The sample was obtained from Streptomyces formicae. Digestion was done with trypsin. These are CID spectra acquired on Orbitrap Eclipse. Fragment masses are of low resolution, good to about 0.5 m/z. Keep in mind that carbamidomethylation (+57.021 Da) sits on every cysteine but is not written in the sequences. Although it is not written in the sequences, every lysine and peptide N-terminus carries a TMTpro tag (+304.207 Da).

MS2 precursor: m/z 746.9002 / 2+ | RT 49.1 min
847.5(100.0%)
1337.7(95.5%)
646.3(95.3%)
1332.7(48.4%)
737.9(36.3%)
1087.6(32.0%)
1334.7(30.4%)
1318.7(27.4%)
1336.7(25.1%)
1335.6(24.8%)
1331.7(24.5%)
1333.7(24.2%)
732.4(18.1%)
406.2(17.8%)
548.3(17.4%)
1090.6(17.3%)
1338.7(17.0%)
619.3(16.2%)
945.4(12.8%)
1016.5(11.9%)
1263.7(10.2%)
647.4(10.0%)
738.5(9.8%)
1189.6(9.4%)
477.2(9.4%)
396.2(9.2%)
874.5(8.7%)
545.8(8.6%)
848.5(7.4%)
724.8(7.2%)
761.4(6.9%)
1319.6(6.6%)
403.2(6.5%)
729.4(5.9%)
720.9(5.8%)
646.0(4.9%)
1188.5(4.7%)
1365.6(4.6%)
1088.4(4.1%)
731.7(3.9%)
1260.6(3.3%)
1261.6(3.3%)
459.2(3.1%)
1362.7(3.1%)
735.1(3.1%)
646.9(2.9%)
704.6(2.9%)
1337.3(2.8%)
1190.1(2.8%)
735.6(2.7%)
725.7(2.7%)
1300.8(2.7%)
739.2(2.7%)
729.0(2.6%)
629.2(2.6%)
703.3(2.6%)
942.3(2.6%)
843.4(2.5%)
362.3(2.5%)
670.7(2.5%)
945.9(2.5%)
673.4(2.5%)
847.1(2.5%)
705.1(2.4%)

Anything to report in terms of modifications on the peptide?
The answer is no.

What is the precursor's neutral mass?
Result 1491.786 Da; calc: (m/z − 1.00728) × 2.

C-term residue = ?
The residue is arginine (R).

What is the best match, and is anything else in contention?
TAAAIDNEVER, probability 99%

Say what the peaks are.
y3 (403.2); b1 (406.2); b2-H2O (459.2); b2 (477.2); b3 (548.3); b4 (619.3); y5-NH3 (629.2); y5 (646.3); b5 (732.4); parent-H2O^2+ (737.9); y6 (761.4); b6 (847.5); b6 M+1 (848.5); y7 (874.5); y8 (945.4); y9 (1016.5); y10 (1087.6); y10 M+1 (1088.4); b8 (1090.6); b9 (1189.6); b10-H2O (1300.8); b10 (1318.7); b10 M+1 (1319.6)

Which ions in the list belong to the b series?
b1, b2, b3, b4, b5, b6, b8, b9 and b10.

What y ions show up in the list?
y3, y5, y6, y7, y8, y9 and y10.

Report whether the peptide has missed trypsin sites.
None present.

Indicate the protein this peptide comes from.
Peptidase S8/S53 domain-containing protein (KY5_3092, A0A291Q8I4), residues 615 to 625.